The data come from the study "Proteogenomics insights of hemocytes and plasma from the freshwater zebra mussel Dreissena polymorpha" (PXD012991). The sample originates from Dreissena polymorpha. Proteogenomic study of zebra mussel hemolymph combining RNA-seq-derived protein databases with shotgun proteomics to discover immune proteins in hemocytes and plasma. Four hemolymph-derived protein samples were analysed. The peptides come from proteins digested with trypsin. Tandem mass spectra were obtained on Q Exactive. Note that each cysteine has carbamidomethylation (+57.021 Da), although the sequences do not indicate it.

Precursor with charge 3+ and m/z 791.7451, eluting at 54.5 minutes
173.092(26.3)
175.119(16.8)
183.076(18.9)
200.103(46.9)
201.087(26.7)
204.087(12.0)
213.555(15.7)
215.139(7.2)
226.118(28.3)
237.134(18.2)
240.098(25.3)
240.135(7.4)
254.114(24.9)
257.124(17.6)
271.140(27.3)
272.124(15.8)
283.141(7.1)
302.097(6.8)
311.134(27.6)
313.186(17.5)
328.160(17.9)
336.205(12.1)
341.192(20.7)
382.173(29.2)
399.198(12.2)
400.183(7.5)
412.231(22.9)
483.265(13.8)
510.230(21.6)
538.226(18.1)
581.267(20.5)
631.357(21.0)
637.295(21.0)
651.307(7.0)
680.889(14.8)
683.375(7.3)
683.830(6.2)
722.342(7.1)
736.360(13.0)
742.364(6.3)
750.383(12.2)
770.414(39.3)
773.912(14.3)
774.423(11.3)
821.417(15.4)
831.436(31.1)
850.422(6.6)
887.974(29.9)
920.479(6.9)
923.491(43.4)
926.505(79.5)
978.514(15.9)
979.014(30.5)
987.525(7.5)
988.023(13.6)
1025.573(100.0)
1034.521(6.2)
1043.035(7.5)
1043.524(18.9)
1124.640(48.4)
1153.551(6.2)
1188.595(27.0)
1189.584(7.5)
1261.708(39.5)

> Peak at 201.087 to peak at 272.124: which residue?
The residue mass of alanine (A) is 71.037, which matches the gap of 71.037.

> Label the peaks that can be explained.
341.192 is y3 +GHK, 412.231 is y4 +A, 483.265 is y5 +A, 683.375 is y7 +SL, 770.414 is y8 +S, 926.505 is y10 +GV, 1025.573 is y11 +V, 1124.640 is y12 +V, 1261.708 is y13 +H, 631.357 is y13++, 680.889 is y14++ +V, 773.912 is y16++ +AD, 831.436 is y17++ +D, 887.974 is y18++ +I, 923.491 is y19++ +A, 987.525 is y20++ +Q, 201.087 is b2 +EA, 272.124 is b3 +A, 400.183 is b4 +Q, 978.514 is y20-H2O++, 979.014 is y20-NH3++, 1043.035 is y21-NH3++, 183.076 is b2-H2O, 254.114 is b3-H2O, 382.173 is b4-H2O, 510.230 is b5-H2O, 581.267 is b6-H2O, 173.092 is a2, 200.103 is int(AQ), 237.134 is int(VH), 257.124 is int(QQ), 271.140 is int(AAQ), 302.097 is int(DAD), 313.186 is int(QAI), 328.160 is int(AQQ), 336.205 is int(VHV), 399.198 is int(AAQQ), 988.023 is y20++ iso1

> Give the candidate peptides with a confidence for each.
EAAQQAIDADVHVVGVSSLAAGHK - very strong, 99%

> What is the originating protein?
methylmalonyl-CoA mutase (DPMN_058799, A0A9D4C2V9), residues 664 to 687.